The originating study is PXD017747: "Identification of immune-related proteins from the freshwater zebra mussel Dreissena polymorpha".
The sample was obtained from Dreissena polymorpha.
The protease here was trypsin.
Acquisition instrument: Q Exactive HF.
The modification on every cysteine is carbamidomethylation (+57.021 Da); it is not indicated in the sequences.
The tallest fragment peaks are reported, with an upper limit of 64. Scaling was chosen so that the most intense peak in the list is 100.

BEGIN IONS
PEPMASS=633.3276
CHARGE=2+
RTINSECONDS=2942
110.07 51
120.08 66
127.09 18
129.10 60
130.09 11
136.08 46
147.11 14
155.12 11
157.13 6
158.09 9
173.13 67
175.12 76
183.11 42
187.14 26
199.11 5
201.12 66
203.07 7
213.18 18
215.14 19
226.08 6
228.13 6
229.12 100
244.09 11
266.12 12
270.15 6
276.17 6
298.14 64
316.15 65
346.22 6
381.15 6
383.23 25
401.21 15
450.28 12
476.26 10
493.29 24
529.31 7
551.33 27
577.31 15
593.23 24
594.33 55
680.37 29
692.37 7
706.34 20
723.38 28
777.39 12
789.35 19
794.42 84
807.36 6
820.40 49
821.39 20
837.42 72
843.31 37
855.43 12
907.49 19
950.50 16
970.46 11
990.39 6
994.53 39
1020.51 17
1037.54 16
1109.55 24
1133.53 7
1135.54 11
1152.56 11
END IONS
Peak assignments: {"175.12": "y1", "346.22": "y2", "493.29": "y3", "594.33": "y4", "723.38": "y5", "837.42": "y6", "950.50": "y7", "1037.54": "y8", "1152.56": "y9", "229.12": "b2", "316.15": "b3", "158.09": "y1-NH3", "476.26": "y3-NH3", "577.31": "y4-NH3", "820.40": "y6-NH3", "1020.51": "y8-NH3", "1135.54": "y9-NH3", "298.14": "b3-H2O", "201.12": "a2", "203.07": "internal-DS", "226.08": "internal-NE-H2O", "228.13": "internal-LN", "244.09": "internal-NE", "120.08": "immonium F"}
Interpretation: LDSLNETFK(+43.01)R - 90%
Modified residues: carbamylation on K9 | Theoretical neutral mass: 1264.6412 Da | Precursor mass error: -0.4 ppm | Share of listed intensity explained: 48% | Backbone bonds with an ion: 9 of 9 | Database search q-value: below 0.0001 | Protein: C-type lectin domain-containing protein (DPMN_100969, A0A9D4R7X0) | Position in protein: 308-317 | Protein's organism: Dreissena polymorpha | Order taken from the database: none